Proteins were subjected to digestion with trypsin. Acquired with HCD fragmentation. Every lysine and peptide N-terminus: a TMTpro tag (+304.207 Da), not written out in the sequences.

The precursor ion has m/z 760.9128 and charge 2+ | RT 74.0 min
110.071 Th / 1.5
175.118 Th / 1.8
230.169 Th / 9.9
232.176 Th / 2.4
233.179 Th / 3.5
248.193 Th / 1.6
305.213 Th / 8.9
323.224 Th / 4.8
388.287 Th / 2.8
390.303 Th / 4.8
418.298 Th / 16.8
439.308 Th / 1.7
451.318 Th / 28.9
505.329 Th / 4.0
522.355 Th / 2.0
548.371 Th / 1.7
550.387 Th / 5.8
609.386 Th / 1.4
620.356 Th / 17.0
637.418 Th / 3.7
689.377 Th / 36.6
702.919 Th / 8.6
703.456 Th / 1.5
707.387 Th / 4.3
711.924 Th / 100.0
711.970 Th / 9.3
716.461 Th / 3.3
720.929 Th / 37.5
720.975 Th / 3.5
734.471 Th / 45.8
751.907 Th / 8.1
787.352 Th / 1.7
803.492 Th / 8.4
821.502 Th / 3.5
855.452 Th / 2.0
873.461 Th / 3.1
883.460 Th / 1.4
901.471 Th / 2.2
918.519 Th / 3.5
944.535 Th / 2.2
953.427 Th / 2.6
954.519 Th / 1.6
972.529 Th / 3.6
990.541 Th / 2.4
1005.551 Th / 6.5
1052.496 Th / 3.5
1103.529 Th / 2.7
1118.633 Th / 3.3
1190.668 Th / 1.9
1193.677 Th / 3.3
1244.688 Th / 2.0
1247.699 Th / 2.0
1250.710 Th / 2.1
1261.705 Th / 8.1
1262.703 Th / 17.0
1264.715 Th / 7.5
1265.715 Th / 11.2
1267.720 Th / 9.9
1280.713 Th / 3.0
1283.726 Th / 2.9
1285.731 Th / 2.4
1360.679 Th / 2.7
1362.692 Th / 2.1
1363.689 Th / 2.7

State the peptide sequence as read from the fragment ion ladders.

For the precursor at m/z 760.9128 in charge state 2+, the neutral mass is 1519.811 Da.

y series, reading in from the C-terminus, initial value water plus a proton (19.018):
y1 451.318: +432.300 = K(+304.21)
y2 550.387: +99.069 = V
y3 637.418: +87.031 = S
y4 734.471: +97.053 = P
y5 901.471: +167.000 = S(+79.97)
y7 1103.529: +202.058 = a gap (could be A + M, or C + V, or D + S, in either order)
Spacing between the final y ion and MH+: 417.29 = L/I with the terminal +304.21

b series from the N-terminal end, starting value H+ (1.007):
b1 418.298: +417.291 = L/I with the terminal +304.21
b2 505.329: +87.031 = S
b3 620.356: +115.027 = D
b4 787.352: +166.996 = S(+79.97)

LSDS(ph)PSVK matches; calculated mass 1519.814 Da. Note that the steps do not separate L from I.

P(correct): 0.99
Peak labels:
y1	451.318
y2	550.387
y3	637.418
y4	734.471
y5	901.471
y7	1103.529
b1	418.298
b2	505.329
b3	620.356
b4	787.352
y4-H2O	716.461
y5-H3PO4	803.492
y5-H2O	883.460
y6-H3PO4	918.519
y7-H3PO4	1005.551
b4-H3PO4	689.377
b6-H3PO4	873.461
b6-H2O	953.427
b7-H3PO4	972.529
b7-H2O	1052.496
a1	390.303
p-H3PO4^2+	711.924
p-H2O^2+	751.907
tag ion	305.213